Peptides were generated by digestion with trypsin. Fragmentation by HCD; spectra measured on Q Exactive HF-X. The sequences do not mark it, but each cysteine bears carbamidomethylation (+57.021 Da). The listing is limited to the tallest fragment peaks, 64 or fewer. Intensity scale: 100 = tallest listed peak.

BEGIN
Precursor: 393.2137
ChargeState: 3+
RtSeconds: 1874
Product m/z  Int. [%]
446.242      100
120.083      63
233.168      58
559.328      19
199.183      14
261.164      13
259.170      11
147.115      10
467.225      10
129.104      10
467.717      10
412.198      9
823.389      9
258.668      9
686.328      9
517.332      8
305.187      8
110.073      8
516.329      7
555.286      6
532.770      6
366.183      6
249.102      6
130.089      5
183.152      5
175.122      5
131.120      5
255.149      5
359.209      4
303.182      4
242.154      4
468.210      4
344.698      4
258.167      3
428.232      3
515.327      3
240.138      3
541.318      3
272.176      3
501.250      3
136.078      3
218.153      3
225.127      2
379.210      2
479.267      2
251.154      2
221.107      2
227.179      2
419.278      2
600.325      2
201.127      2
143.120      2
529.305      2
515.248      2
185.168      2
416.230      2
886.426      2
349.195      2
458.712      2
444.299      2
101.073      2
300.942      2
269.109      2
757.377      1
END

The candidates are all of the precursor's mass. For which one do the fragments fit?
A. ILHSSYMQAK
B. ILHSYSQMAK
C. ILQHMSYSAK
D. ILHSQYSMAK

The answer is C. Matched b and y ion counts: 4 for A, 5 for B, 9 for C and 5 for D.

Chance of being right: 0.99
Fragment assignments: 199.18 (a2); 147.12 (y1); 467.23 (y8-H2O 2+); 129.10 (y1-H2O); 467.72 (y8-NH3 2+); 412.20 (y7 2+); 823.39 (y7); 686.33 (y6); 305.19 (y3); 110.07 (immonium H); 555.29 (y5); 532.77 (y9 2+); 130.09 (y1-NH3); 136.08 (immonium Y); 218.15 (y2); 227.18 (b2); 201.13 (y2-NH3); 101.07 (immonium Q)